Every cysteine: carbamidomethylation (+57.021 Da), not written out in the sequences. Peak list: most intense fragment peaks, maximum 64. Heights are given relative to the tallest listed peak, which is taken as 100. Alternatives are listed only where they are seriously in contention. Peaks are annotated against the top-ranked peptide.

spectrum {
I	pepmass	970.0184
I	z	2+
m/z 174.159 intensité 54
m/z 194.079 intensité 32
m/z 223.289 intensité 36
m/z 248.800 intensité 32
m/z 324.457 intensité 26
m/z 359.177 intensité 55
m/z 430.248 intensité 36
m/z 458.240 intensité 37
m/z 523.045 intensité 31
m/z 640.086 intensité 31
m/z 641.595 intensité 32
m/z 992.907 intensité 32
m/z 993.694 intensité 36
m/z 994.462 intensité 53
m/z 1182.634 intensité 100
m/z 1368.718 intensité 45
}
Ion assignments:
1182.634	y11
1368.718	y13
359.177	b3
458.240	b4
430.248	a4
Candidate: IMNVIGEPIDERGPIASK, tentative
Precursor neutral mass: 1938.022 Da

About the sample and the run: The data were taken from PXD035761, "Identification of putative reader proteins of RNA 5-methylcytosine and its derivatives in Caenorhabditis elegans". The sample was prepared from Caenorhabditis elegans. Recorded for this sample: material: whole worm lysate, RNA bait pulldown; time: gravid adult; medium: NGM plates with E. coli HB101. Cleaved with trypsin. Spectra from Q Exactive. Fragment peaks have been charge-reduced to 1+ wherever their charge could be determined.